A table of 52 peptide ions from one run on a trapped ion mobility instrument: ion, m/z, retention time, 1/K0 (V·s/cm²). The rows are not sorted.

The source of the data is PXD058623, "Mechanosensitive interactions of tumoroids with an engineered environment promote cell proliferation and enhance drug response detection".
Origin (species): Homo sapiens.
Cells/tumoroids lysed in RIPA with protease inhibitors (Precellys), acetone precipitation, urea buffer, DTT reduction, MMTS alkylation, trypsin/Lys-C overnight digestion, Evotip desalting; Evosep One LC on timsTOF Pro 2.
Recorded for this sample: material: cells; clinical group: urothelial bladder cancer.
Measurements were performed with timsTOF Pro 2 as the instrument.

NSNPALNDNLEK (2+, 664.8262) RT 13.6 min; 1/K0 = 0.921
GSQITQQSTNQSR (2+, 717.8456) RT 6.4 min; 1/K0 = 0.938
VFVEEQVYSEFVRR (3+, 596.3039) RT 33.0 min; 1/K0 = 0.840
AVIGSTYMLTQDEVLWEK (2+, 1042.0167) RT 38.1 min; 1/K0 = 1.172
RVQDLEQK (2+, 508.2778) RT 6.5 min; 1/K0 = 0.818
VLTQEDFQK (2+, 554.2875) RT 15.1 min; 1/K0 = 0.851
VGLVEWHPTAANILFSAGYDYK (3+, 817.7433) RT 39.5 min; 1/K0 = 0.925
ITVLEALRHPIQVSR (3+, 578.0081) RT 31.0 min; 1/K0 = 0.862
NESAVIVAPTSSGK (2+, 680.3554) RT 15.7 min; 1/K0 = 0.916
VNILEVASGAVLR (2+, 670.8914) RT 40.1 min; 1/K0 = 0.944
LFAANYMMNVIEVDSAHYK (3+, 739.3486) RT 39.6 min; 1/K0 = 0.951
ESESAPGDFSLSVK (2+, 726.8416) RT 25.8 min; 1/K0 = 0.991
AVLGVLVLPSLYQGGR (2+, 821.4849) RT 41.9 min; 1/K0 = 1.040
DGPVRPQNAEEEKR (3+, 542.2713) RT 6.4 min; 1/K0 = 0.782
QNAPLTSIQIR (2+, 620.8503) RT 25.8 min; 1/K0 = 0.903
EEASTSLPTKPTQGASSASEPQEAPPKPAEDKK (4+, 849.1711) RT 11.3 min; 1/K0 = 0.978
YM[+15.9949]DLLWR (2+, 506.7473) RT 30.5 min; 1/K0 = 0.804
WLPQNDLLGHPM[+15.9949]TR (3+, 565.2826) RT 27.0 min; 1/K0 = 0.831
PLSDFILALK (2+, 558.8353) RT 41.3 min; 1/K0 = 0.845
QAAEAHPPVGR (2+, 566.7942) RT 7.0 min; 1/K0 = 0.859
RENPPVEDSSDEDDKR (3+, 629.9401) RT 6.3 min; 1/K0 = 0.859
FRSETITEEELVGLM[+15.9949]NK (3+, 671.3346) RT 28.8 min; 1/K0 = 0.905
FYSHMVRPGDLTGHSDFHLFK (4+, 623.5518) RT 29.7 min; 1/K0 = 0.896
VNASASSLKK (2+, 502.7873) RT 6.3 min; 1/K0 = 0.822
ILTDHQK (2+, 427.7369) RT 8.7 min; 1/K0 = 0.764
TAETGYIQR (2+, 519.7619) RT 10.6 min; 1/K0 = 0.813
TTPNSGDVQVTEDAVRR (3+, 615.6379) RT 14.2 min; 1/K0 = 0.829
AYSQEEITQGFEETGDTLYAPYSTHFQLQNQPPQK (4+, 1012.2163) RT 35.3 min; 1/K0 = 1.114
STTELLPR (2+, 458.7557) RT 18.0 min; 1/K0 = 0.757
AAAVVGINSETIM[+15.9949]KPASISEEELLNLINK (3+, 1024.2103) RT 40.0 min; 1/K0 = 1.228
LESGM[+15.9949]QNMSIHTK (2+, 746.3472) RT 9.6 min; 1/K0 = 0.985
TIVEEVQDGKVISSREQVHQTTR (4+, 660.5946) RT 17.3 min; 1/K0 = 0.871
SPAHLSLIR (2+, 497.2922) RT 17.3 min; 1/K0 = 0.815
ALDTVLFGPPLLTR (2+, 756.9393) RT 41.7 min; 1/K0 = 1.015
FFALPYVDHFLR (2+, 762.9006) RT 40.7 min; 1/K0 = 1.072
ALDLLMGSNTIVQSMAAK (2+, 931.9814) RT 39.8 min; 1/K0 = 1.186
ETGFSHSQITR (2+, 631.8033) RT 9.8 min; 1/K0 = 0.902
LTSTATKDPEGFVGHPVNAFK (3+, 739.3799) RT 22.2 min; 1/K0 = 0.974
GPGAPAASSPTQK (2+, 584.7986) RT 7.0 min; 1/K0 = 0.840
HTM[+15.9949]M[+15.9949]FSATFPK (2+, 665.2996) RT 17.6 min; 1/K0 = 0.925
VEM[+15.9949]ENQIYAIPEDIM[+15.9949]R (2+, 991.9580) RT 30.8 min; 1/K0 = 1.129
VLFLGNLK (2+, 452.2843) RT 33.6 min; 1/K0 = 0.784
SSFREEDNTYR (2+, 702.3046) RT 8.9 min; 1/K0 = 0.932
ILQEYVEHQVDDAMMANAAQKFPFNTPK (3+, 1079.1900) RT 36.3 min; 1/K0 = 1.233
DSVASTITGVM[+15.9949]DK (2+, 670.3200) RT 20.7 min; 1/K0 = 0.925
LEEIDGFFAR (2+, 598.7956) RT 33.7 min; 1/K0 = 0.885
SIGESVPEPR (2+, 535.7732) RT 14.4 min; 1/K0 = 0.822
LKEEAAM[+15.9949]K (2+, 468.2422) RT 4.6 min; 1/K0 = 0.768
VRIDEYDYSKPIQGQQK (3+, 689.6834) RT 16.7 min; 1/K0 = 0.899
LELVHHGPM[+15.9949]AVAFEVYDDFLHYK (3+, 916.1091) RT 39.4 min; 1/K0 = 1.131
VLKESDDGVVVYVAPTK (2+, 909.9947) RT 22.5 min; 1/K0 = 1.111
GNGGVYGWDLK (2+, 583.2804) RT 27.6 min; 1/K0 = 0.865